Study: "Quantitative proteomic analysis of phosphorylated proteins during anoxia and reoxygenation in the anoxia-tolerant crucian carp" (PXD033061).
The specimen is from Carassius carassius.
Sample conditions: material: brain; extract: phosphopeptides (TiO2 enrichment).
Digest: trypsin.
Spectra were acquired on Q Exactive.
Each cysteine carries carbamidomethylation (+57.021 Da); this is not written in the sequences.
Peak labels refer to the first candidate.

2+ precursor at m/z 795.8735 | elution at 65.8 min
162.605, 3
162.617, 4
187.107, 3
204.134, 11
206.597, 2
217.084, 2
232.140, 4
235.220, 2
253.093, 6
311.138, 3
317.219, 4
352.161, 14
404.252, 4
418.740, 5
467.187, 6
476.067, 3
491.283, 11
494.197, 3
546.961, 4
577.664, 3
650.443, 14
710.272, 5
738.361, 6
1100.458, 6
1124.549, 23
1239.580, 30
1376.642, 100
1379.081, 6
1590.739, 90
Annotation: a2 at 187.11 | y2 at 204.13 | internal HD at 253.09 | y3 at 317.22 | b3 at 352.16 | y4 at 404.25 | b4 at 467.19 | y5 at 491.28 | b8^2 at 494.20 | b6 at 710.27 | y13^2 at 738.36 | b9 at 1100.46 | y10 at 1124.55 | y11 at 1239.58 | y12 at 1376.64 | precursor at 1590.74
Top hit: DVHDDQNYLSSLGK
Confidence in the match: 99%
Alternative assignments: n/a
Mods: none
Elemental formula: C67H103N19O26
Cleavages seen: 10 of 13
Precursor neutral mass: 1589.732 Da